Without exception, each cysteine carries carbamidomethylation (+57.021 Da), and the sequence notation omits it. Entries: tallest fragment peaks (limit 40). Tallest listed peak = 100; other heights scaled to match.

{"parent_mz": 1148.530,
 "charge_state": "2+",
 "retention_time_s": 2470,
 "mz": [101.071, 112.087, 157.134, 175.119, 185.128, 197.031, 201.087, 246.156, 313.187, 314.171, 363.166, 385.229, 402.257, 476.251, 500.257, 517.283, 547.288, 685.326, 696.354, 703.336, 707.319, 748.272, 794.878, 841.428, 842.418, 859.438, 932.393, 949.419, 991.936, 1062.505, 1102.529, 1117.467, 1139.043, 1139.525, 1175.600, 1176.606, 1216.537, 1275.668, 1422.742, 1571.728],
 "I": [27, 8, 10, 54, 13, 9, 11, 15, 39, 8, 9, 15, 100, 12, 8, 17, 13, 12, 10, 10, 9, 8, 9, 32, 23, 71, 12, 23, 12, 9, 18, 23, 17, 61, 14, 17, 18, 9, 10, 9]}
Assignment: ALQYACGNALVCDNVEDARR as its M+1 isotope, probable, 90%
Calculated monoisotopic mass: 2294.0532 Da
Bonds covered: 11 of 19
From protein: Structural maintenance of chromosomes protein 1A (SMC1A, Q14683)
Position in protein: 608-627
Order taken from the database: A1-L2, G7-A9, V11-D13, N14-E16, A18-R19
Fragment annotation: immonium Q (101.071), immonium R-NH3 (112.087), a2 (157.134), y1 (175.119), b2 (185.128), b3 (313.187), int QYA (363.166), y3-NH3 (385.229), y3 (402.257), b4 (476.251), y4-NH3 (500.257), y4 (517.283), b5 (547.288), b6 (707.319), y14 2+ (794.878), y7-H2O (841.428), y7-NH3 (842.418), y7 (859.438), b9-NH3 (932.393), b9 (949.419), y17 2+ (991.936), b10 (1062.505), y9-NH3 (1117.467), prec-NH3 2+ (1139.525), y10-NH3 (1216.537), y14-NH3 (1571.728)

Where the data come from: Species of origin: Homo sapiens. HEK293 cells lysed in guanidine hydrochloride or RIPA buffer, digested, methyl-arginine peptides immunoenriched (including monomethyl-arginine), fractionated into 14 fractions; SILAC for knockdown/inhibitor experiments; nano-UPLC on Q Exactive. The sample: strain: HEK293; material: cells; extract: total proteome; method: SILAC labelling; fraction: 10. The digestion used trypsin. Ions fragmented via HCD.